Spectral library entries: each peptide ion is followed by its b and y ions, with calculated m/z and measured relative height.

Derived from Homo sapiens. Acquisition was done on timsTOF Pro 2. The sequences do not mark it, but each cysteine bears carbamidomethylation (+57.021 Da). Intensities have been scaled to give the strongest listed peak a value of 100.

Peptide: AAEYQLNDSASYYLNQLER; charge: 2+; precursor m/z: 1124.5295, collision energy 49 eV
304.162 29.2 y(2)
417.246 26.5 y(3)
435.187 23.4 b(4)
545.304 33.6 y(4)
563.246 27.0 b(5)
659.347 33.6 y(5)
676.330 100.0 b(6)
772.431 38.9 y(6)
790.373 9.7 b(7)
905.400 35.8 b(8)
935.495 46.9 y(7)
992.432 28.3 b(9)
1063.469 17.3 b(10)
1098.558 25.2 y(8)
1150.501 21.7 b(11)
1185.590 32.3 y(9)
1256.627 42.0 y(10)
1313.564 33.2 b(12)
1343.659 30.1 y(11)
1476.628 10.6 b(13)
1572.729 12.4 y(13)
1589.712 20.8 b(14)
1685.813 10.2 y(14)

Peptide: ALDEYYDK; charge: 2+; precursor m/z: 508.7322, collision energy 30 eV
425.203 100.0 y(3)
588.266 68.4 y(4)
717.309 39.1 y(5)
832.336 46.6 y(6)
945.420 29.3 y(7)

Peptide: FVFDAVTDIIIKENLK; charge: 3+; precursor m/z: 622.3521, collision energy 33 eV
374.240 100.0 y(3)
503.282 77.1 y(4)
580.277 22.9 b(5)
631.377 83.2 y(5)
744.461 47.0 y(6)
809.956 95.2 y(14)^2
857.545 75.9 y(7)
970.630 31.3 y(8)
1085.656 91.6 y(9)

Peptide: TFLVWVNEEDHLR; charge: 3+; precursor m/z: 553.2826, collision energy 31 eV
249.123 34.8 b(2)
288.203 21.7 y(2)
362.207 54.9 b(3)
425.262 23.9 y(3)
540.289 35.9 y(4)
599.286 100.0 y(9)^2
647.355 38.6 b(5)
648.820 50.0 y(10)^2
669.331 25.0 y(5)
705.362 63.6 y(11)^2
798.374 33.2 y(6)
912.417 32.6 y(7)
1011.485 33.7 y(8)
1197.565 11.4 y(9)

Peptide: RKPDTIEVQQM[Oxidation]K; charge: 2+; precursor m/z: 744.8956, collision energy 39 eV
294.148 100.0 y(2)
497.283 76.9 b(4)
550.265 29.5 y(4)
598.331 53.7 b(5)
649.334 88.4 y(5)
840.457 43.2 b(7)
939.526 77.9 b(8)
992.508 57.9 y(8)
1067.584 40.0 b(9)
1195.643 54.7 b(10)